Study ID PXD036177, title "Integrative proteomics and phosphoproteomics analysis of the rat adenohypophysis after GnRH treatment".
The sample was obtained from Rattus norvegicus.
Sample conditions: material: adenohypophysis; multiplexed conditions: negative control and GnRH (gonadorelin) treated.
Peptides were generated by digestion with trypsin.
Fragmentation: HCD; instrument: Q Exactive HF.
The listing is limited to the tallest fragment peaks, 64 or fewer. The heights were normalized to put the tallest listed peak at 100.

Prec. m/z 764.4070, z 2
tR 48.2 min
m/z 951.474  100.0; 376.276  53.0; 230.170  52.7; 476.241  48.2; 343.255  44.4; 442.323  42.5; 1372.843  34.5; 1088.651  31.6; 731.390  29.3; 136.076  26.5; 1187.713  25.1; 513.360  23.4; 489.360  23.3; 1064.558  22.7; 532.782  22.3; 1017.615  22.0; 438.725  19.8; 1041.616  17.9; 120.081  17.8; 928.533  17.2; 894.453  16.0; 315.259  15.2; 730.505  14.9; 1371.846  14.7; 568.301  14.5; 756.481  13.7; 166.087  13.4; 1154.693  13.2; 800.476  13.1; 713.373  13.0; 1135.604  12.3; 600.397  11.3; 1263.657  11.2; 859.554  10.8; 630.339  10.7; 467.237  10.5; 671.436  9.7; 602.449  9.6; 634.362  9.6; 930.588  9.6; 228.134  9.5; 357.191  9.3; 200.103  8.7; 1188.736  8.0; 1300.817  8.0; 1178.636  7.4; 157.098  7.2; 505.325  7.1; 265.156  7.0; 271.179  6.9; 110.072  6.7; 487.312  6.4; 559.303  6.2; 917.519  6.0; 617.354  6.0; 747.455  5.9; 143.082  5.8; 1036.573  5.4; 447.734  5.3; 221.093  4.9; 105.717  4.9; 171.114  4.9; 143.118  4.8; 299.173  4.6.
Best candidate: [TMT6plex]-ANNTTYGLAAGVF 0.99
Matched intensity: 34%
Taxon: Rattus norvegicus
Residues the ladder does not order: A1-T4, A10-G11
Interpreted peaks:
m/z 951.474  100.0 = b7; 376.276  53.0 = unknown; 230.170  52.7 = cleaved tag; 476.241  48.2 = unknown; 343.255  44.4 = unknown; 442.323  42.5 = unknown; 1372.843  34.5 = unknown; 1088.651  31.6 = unknown; 731.390  29.3 = b5; 136.076  26.5 = immonium Y; 1187.713  25.1 = unknown; 513.360  23.4 = unknown; 489.360  23.3 = unknown; 1064.558  22.7 = b8; 532.782  22.3 = unknown; 1017.615  22.0 = unknown; 438.725  19.8 = unknown; 1041.616  17.9 = unknown; 120.081  17.8 = immonium F; 928.533  17.2 = unknown; 894.453  16.0 = b6; 315.259  15.2 = unknown; 730.505  14.9 = unknown; 1371.846  14.7 = unknown; 568.301  14.5 = unknown; 756.481  13.7 = unknown; 166.087  13.4 = y1; 1154.693  13.2 = unknown; 800.476  13.1 = unknown; 713.373  13.0 = b5-H2O; 1135.604  12.3 = b9; 600.397  11.3 = unknown; 1263.657  11.2 = b11; 859.554  10.8 = unknown; 630.339  10.7 = b4; 467.237  10.5 = unknown; 671.436  9.7 = unknown; 602.449  9.6 = unknown; 634.362  9.6 = y7; 930.588  9.6 = unknown; 228.134  9.5 = int AGV; 357.191  9.3 = unknown; 200.103  8.7 = int AAG; 1188.736  8.0 = unknown; 1300.817  8.0 = unknown; 1178.636  7.4 = unknown; 157.098  7.2 = unknown; 505.325  7.1 = unknown; 265.156  7.0 = y2; 271.179  6.9 = unknown; 110.072  6.7 = unknown; 487.312  6.4 = unknown; 559.303  6.2 = unknown; 917.519  6.0 = unknown; 617.354  6.0 = unknown; 747.455  5.9 = unknown; 143.082  5.8 = unknown; 1036.573  5.4 = unknown; 447.734  5.3 = unknown; 221.093  4.9 = unknown; 105.717  4.9 = unknown; 171.114  4.9 = unknown; 143.118  4.8 = unknown; 299.173  4.6 = int AAGV.